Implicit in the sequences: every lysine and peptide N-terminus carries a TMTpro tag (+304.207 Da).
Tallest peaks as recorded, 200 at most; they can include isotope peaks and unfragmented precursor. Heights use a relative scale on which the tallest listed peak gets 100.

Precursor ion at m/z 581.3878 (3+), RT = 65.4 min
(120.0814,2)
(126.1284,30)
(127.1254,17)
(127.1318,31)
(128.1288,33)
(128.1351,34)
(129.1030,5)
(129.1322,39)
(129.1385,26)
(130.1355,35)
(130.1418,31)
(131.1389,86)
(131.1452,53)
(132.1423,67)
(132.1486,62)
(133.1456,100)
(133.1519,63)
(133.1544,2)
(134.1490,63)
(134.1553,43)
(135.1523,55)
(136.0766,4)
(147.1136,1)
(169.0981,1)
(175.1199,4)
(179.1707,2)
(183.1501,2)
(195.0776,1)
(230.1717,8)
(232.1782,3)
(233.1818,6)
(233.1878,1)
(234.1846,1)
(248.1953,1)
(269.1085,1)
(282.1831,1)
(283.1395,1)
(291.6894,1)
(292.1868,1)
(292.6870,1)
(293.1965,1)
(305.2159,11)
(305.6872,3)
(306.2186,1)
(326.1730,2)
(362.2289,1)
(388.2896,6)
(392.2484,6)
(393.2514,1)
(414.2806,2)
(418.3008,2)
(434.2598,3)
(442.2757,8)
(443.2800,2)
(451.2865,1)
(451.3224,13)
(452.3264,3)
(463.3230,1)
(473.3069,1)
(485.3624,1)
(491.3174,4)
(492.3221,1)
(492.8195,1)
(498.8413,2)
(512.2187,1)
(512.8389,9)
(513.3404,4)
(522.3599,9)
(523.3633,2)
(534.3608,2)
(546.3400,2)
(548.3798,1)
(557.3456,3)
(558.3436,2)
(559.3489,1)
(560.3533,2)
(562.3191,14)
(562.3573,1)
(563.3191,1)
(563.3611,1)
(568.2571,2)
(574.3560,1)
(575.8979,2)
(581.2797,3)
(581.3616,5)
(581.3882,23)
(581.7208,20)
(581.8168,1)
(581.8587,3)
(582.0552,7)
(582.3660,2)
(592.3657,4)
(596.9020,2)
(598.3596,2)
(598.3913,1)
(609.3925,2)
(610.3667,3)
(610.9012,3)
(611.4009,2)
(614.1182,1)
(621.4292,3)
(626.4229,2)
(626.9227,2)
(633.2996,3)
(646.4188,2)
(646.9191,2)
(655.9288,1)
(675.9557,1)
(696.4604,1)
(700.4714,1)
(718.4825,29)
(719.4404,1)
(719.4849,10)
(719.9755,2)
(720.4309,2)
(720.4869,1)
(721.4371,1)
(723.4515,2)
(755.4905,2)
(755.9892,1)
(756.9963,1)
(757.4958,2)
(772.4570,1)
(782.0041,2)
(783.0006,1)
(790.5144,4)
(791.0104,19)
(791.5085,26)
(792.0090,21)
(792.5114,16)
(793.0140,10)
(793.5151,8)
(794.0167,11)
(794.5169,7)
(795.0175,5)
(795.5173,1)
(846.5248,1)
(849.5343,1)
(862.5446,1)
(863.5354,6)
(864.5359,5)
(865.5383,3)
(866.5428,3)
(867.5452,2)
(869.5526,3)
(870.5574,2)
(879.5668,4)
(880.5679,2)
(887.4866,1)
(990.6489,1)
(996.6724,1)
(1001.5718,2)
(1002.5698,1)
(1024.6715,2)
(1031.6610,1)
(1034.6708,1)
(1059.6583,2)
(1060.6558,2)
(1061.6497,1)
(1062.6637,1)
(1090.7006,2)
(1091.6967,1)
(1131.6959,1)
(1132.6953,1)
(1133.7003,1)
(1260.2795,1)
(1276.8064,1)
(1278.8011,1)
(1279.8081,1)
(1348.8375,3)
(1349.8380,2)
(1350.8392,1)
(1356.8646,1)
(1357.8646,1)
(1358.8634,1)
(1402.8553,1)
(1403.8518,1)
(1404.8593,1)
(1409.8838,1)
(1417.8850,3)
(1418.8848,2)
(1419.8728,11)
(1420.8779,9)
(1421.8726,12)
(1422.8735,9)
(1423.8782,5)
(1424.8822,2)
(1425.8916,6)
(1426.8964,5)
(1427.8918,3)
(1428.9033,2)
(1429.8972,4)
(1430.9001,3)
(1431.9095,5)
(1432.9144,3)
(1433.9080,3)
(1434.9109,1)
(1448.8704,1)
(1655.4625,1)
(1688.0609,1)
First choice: SVTKPVAK, probability 0.99
Modifications: only the fixed ones
Formula: C61[13C]21H143N13[15N]6O20
Calculated monoisotopic mass: 1741.1283 Da
Mass error: +7.6 ppm
Cleavages seen: 7 of 7
From protein: Junctophilin-1 (Jph1, Q9ET80)
Location: 593-600
Organism: Mus musculus
Observed mass: 1741.142 Da
Order not fixed by the main ion series: none
Annotated peaks:
- 126.1284: reporter
- 127.1254: reporter
- 127.1318: reporter
- 128.1288: reporter
- 128.1351: reporter
- 129.1322: reporter
- 129.1385: reporter
- 130.1355: reporter
- 130.1418: reporter
- 131.1389: reporter
- 131.1452: reporter
- 132.1423: reporter
- 132.1486: reporter
- 133.1456: reporter
- 133.1519: reporter
- 133.1544: reporter
- 134.1490: reporter
- 134.1553: reporter
- 135.1523: reporter
- 305.2159: cleaved tag
- 306.2186: cleaved tag iso1
- 392.2484: b1
- 393.2514: b1 iso1
- 451.3224: y1
- 452.3264: y1 iso1
- 463.3230: a2
- 473.3069: b2-H2O
- 491.3174: b2
- 492.3221: b2 iso1
- 512.8389: b4++
- 513.3404: b4++ iso1
- 522.3599: y2
- 523.3633: y2 iso1
- 574.3560: b3-H2O
- 575.8979: y5++
- 581.3882: precursor+++
- 581.7208: precursor+++ iso1
- 582.0552: precursor+++ iso2
- 592.3657: b3
- 610.9012: b6++
- 611.4009: b6++ iso1
- 621.4292: y3
- 626.4229: y6++
- 626.9227: y6++ iso1
- 646.4188: b7++
- 646.9191: b7++ iso1
- 675.9557: y7++
- 700.4714: y4-H2O
- 718.4825: y4
- 719.4849: y4 iso1
- 720.4869: y4 iso2
- 996.6724: a4
- 1024.6715: b4

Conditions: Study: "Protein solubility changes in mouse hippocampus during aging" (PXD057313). Taxon: Mus musculus. Conditions of this sample: run type: fraction series; material: hippocampus; fraction: 20. The digestion used trypsin. Recorded with HCD fragmentation (instrument: Orbitrap Exploris 480).